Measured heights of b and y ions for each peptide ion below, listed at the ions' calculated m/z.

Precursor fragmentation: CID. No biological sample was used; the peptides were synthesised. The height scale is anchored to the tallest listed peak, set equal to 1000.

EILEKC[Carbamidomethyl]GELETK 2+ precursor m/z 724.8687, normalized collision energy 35
1302.625 Th / 125 "b11"
1206.604 Th / 312 "y10"
1201.577 Th / 312 "b10"
1093.519 Th / 438 "y9"
1072.534 Th / 125 "b9"
964.477 Th / 750 "y8"
959.450 Th / 250 "b8"
836.382 Th / 1000 "y7"
830.408 Th / 62 "b7"
773.386 Th / 62 "b6"
676.351 Th / 375 "y6"
660.347 Th / 312 "y11++"
651.816 Th / 62 "b11++"
603.805 Th / 1000 "y10++"
547.263 Th / 188 "y9++"
490.287 Th / 312 "y4"
485.261 Th / 125 "b4"
482.742 Th / 250 "y8++"
377.203 Th / 125 "y3"
338.679 Th / 125 "y6++"
248.160 Th / 250 "y2"
243.134 Th / 188 "b2"

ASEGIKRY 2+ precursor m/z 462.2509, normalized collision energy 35
852.457 Th / 27 "y7"
765.425 Th / 233 "y6"
742.421 Th / 41 "b7"
636.383 Th / 794 "y5"
579.361 Th / 151 "y4"
466.277 Th / 301 "y3"
426.732 Th / 1000 "y7++"
383.216 Th / 452 "y6++"
371.714 Th / 452 "b7++"
345.140 Th / 192 "b4"
338.182 Th / 247 "y2"
318.695 Th / 370 "y5++"
288.119 Th / 14 "b3"
182.081 Th / 68 "y1"
159.076 Th / 68 "b2"

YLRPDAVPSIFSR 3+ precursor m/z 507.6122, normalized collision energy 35
815.441 Th / 460 "b7"
716.373 Th / 70 "b6"
706.388 Th / 300 "y6"
609.336 Th / 30 "y5"
556.809 Th / 50 "b10++"
522.303 Th / 30 "y4"
500.267 Th / 20 "b9++"
456.751 Th / 30 "b8++"
409.219 Th / 190 "y3"
408.224 Th / 420 "b7++"
353.698 Th / 1000 "y6++"

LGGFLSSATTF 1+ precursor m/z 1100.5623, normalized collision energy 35
987.478 Th / 69 "y10"
935.483 Th / 1000 "b10"
930.457 Th / 241 "y9"
873.435 Th / 345 "y8"
834.436 Th / 724 "b9"
733.388 Th / 828 "b8"
726.367 Th / 276 "y7"
662.351 Th / 241 "b7"
613.283 Th / 345 "y6"
575.319 Th / 241 "b6"
488.287 Th / 207 "b5"
375.203 Th / 103 "b4"
368.182 Th / 207 "y3"

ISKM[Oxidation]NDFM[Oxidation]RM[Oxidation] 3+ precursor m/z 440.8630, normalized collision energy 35
705.324 Th / 30 "b6"
616.258 Th / 160 "y4"
604.249 Th / 1000 "y9++"
590.297 Th / 40 "b5"
578.268 Th / 130 "b9++"
560.733 Th / 380 "y8++"
500.217 Th / 30 "b8++"
496.685 Th / 30 "y7++"
476.254 Th / 10 "b4"
469.190 Th / 200 "y3"
426.700 Th / 80 "b7++"
423.168 Th / 150 "y6++"
366.146 Th / 30 "y5++"
353.165 Th / 180 "b6++"
322.154 Th / 60 "y2"
308.633 Th / 60 "y4++"
295.652 Th / 20 "b5++"
235.099 Th / 30 "y3++"
201.123 Th / 70 "b2"
166.053 Th / 110 "y1"

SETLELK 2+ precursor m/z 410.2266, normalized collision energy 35
603.371 Th / 1000 "y5"
560.256 Th / 35 "b5"
502.324 Th / 88 "y4"
389.239 Th / 35 "y3"
318.130 Th / 53 "b3"
260.197 Th / 105 "y2"
217.082 Th / 333 "b2"

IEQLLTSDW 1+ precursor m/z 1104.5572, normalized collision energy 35
991.473 Th / 30 "y8"
900.467 Th / 1000 "b8"
862.430 Th / 130 "y7"
785.440 Th / 220 "b7"
734.372 Th / 220 "y6"
698.408 Th / 640 "b6"
621.288 Th / 220 "y5"
597.361 Th / 700 "b5"
508.204 Th / 70 "y4"
484.277 Th / 190 "b4"
407.156 Th / 10 "y3"
371.193 Th / 140 "b3"
320.124 Th / 10 "y2"

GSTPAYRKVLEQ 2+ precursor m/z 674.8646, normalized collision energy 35
1204.668 Th / 60 "y10"
1202.653 Th / 140 "b11"
1103.621 Th / 190 "y9"
1073.610 Th / 200 "b10"
1006.568 Th / 30 "y8"
960.526 Th / 220 "b9"
935.531 Th / 50 "y7"
861.458 Th / 80 "b8"
772.468 Th / 60 "y6"
733.363 Th / 50 "b7"
646.354 Th / 70 "y11++"
616.366 Th / 90 "y5"
602.838 Th / 340 "y10++"
601.830 Th / 560 "b11++"
577.262 Th / 20 "b6"
552.314 Th / 1000 "y9++"
537.309 Th / 50 "b10++"
503.788 Th / 20 "y8++"
488.271 Th / 40 "y4"
480.767 Th / 40 "b9++"
468.269 Th / 20 "y7++"
431.233 Th / 20 "b8++"
414.198 Th / 40 "b5"
389.203 Th / 60 "y3"
276.119 Th / 30 "y2"
246.108 Th / 10 "b3"

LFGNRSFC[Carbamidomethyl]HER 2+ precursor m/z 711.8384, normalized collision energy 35
1248.558 Th / 1000 "b10"
1119.515 Th / 371 "b9"
991.453 Th / 29 "y7"
982.456 Th / 171 "b8"
835.352 Th / 686 "y6"
822.426 Th / 171 "b7"
748.320 Th / 200 "y5"
675.357 Th / 143 "b6"
655.296 Th / 171 "y10++"
624.783 Th / 714 "b10++"
601.251 Th / 200 "y4"
588.325 Th / 314 "b5"
581.762 Th / 171 "y9++"
560.261 Th / 343 "b9++"
553.251 Th / 114 "y8++"
496.230 Th / 57 "y7++"
441.220 Th / 171 "y3"
432.224 Th / 86 "b4"
418.179 Th / 29 "y6++"
318.181 Th / 29 "b3"
304.162 Th / 114 "y2"
261.160 Th / 57 "b2"

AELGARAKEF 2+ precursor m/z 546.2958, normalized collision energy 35
926.505 Th / 118 "b9"
891.505 Th / 147 "y8"
797.463 Th / 706 "b8"
778.421 Th / 441 "y7"
721.399 Th / 177 "y6"
669.368 Th / 147 "b7"
650.362 Th / 147 "y5"
598.331 Th / 59 "b6"
510.777 Th / 59 "y9++"
494.261 Th / 88 "y4"
463.756 Th / 1000 "b9++"
446.256 Th / 647 "y8++"
423.224 Th / 206 "y3"
399.235 Th / 88 "b8++"
389.714 Th / 147 "y7++"
371.193 Th / 206 "b4"
295.129 Th / 88 "y2"
201.087 Th / 147 "b2"
166.086 Th / 88 "y1"

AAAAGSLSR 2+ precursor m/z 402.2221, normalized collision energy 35
661.363 Th / 500 "y7"
629.325 Th / 200 "b8"
590.326 Th / 390 "y6"
542.293 Th / 60 "b7"
519.289 Th / 1000 "y5"
462.267 Th / 210 "y4"
429.209 Th / 50 "b6"
375.235 Th / 210 "y3"
366.704 Th / 70 "y8++"
342.177 Th / 130 "b5"
331.185 Th / 450 "y7++"
295.666 Th / 60 "y6++"
285.156 Th / 420 "b4"
262.151 Th / 130 "y2"
260.148 Th / 20 "y5++"
214.119 Th / 280 "b3"
175.119 Th / 430 "y1"
143.081 Th / 220 "b2"

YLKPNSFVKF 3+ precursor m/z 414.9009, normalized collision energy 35
949.514 Th / 40 "b8"
838.446 Th / 70 "y7"
703.377 Th / 30 "b6"
627.350 Th / 40 "y5"
616.345 Th / 30 "b5"
540.318 Th / 720 "y4"
539.308 Th / 50 "b9++"
502.302 Th / 20 "b4"
483.774 Th / 1000 "y8++"
475.261 Th / 300 "b8++"
425.727 Th / 20 "b7++"
405.250 Th / 60 "b3"
393.250 Th / 240 "y3"
371.200 Th / 20 "y6++"
352.192 Th / 30 "b6++"
314.179 Th / 30 "y5++"
294.181 Th / 40 "y2"
277.155 Th / 170 "b2"
270.663 Th / 40 "y4++"
197.128 Th / 10 "y3++"
166.086 Th / 110 "y1"

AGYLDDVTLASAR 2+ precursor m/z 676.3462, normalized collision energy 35
1177.573 Th / 20 "b12"
1106.536 Th / 60 "b11"
1060.563 Th / 280 "y10"
1019.504 Th / 320 "b10"
948.467 Th / 550 "b9"
947.479 Th / 880 "y9"
835.383 Th / 150 "b8"
832.452 Th / 400 "y8"
734.336 Th / 350 "b7"
717.425 Th / 220 "y7"
640.828 Th / 40 "y12++"
635.267 Th / 150 "b6"
618.357 Th / 1000 "y6"
612.317 Th / 220 "y11++"
530.785 Th / 40 "y10++"
520.240 Th / 170 "b5"
517.309 Th / 360 "y5"
474.243 Th / 30 "y9++"
405.213 Th / 170 "b4"
404.225 Th / 570 "y4"
359.216 Th / 10 "y7++"
333.188 Th / 340 "y3"
292.129 Th / 180 "b3"
246.156 Th / 80 "y2"